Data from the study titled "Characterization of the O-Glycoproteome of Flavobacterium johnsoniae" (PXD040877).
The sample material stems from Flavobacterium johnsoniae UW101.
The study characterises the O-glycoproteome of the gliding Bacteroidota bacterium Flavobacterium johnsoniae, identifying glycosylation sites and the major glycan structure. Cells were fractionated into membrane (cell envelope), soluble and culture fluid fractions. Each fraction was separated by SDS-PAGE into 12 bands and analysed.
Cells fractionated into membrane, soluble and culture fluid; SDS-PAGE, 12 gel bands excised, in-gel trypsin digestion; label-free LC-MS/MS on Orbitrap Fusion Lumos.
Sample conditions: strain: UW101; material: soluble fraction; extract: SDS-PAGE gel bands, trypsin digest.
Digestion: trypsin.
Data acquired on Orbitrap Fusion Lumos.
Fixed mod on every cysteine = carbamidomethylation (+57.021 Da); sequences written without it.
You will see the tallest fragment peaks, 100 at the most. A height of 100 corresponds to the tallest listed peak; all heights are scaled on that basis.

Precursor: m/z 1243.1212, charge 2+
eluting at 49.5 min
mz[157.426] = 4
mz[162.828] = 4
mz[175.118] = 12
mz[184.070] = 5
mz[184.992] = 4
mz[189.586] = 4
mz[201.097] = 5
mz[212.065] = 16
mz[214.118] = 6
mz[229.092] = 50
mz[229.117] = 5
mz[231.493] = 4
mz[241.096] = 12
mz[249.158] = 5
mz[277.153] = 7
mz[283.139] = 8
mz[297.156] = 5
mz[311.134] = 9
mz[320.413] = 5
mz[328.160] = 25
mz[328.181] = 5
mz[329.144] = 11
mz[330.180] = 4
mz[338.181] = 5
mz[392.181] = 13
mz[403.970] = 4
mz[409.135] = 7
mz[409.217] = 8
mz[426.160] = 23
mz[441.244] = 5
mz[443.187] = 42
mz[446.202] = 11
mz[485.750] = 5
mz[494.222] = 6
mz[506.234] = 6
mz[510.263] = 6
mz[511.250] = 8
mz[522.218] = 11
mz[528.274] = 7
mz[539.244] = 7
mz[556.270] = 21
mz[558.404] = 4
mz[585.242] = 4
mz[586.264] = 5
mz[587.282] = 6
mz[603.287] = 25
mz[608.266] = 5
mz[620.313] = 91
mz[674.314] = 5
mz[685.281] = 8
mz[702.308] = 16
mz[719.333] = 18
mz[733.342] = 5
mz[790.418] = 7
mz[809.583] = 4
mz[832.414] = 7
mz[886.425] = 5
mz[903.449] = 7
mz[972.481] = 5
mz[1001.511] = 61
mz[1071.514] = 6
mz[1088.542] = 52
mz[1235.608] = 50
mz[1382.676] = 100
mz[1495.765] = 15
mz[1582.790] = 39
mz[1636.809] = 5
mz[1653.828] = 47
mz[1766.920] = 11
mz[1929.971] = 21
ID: NNVDIYIASIFFSPNGIPNAYR, confident, 99%
PTMs: none; Elemental formula: C115H169N29O33; Calculated mass: 2484.2438 Da; Precursor error: -6.4 ppm; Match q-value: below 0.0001; Precursor neutral mass: 2484.228 Da
Peak annotations: 175.118 [y1], 201.097 [a2], 212.065 [b2-NH3], 214.118 [int. NV], 229.092 [b2], 229.117 [int. DI], 249.158 [int. IY-CO], 277.153 [int. IY], 283.139 [int. PNA], 311.134 [b3-NH3], 328.160 [b3], 329.144 [int. NVD], 338.181 [y2], 392.181 [int. DIY], 409.217 [y3], 426.160 [b4-NH3], 443.187 [b4], 446.202 [int. FSPN], 506.234 [y4-NH3], 528.274 [a5], 539.244 [b5-NH3], 556.270 [b5], 603.287 [y5-NH3], 620.313 [y5], 702.308 [b6-NH3], 719.333 [b6], 790.418 [y7], 832.414 [b7], 886.425 [b8-NH3], 903.449 [b8], 972.481 [b9-H2O], 1001.511 [y9], 1071.514 [y10-NH3], 1088.542 [y10], 1235.608 [y11], 1382.676 [y12], 1495.765 [y13], 1582.790 [y14], 1636.809 [y15-NH3], 1653.828 [y15], 1766.920 [y16], 1929.971 [y17]